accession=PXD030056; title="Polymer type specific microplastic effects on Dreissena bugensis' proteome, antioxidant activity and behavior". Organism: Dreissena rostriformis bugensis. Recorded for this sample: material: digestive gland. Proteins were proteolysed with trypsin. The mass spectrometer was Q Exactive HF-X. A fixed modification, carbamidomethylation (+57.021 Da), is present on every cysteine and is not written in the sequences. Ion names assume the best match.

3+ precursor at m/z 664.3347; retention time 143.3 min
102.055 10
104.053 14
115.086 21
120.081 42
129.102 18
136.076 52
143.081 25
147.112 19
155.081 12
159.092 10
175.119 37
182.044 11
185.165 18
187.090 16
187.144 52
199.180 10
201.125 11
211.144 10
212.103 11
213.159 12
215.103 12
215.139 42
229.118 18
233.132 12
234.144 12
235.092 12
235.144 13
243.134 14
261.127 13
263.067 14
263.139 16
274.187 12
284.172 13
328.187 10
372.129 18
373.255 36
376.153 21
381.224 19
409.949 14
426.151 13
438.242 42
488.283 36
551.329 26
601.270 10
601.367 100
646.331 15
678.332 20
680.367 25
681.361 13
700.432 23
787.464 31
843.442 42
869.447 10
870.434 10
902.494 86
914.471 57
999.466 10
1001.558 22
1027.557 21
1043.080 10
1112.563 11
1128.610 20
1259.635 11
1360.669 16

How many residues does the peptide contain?
Number of residues: 18.

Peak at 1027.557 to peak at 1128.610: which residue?
Gap of 101.053 observed, consistent with residue mass 101.048 for threonine (T).

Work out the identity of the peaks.
y1 +K = 147.112, y2 +H = 284.172, y3 +P = 381.224, y4 +G = 438.242, y5 +L = 551.329, y6 +E = 680.367, y7 +Y = 843.442, y8 +A = 914.471, y9 +L = 1027.557, y10 +T = 1128.610, y11 +M = 1259.635, y12 +T = 1360.669, b2 +AA = 143.081, y1-H2O = 129.102, a2 = 115.086, internal-LDM(ox) = 376.153, immonium E = 102.055, immonium M = 104.053, immonium Y = 136.076

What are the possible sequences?
AALDM(ox)LTMTLAYELGPHK
Confidence: 0.90
Not ruled out: AALDMLTM(ox)TLAYELGPHK (0.05)
Localization is not certain.

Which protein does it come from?
L-xylulose reductase (DPMN_032343, A0A9D4M1K0, Dreissena polymorpha), residues 159 to 176; the same sequence is also encoded elsewhere (other genes: 1).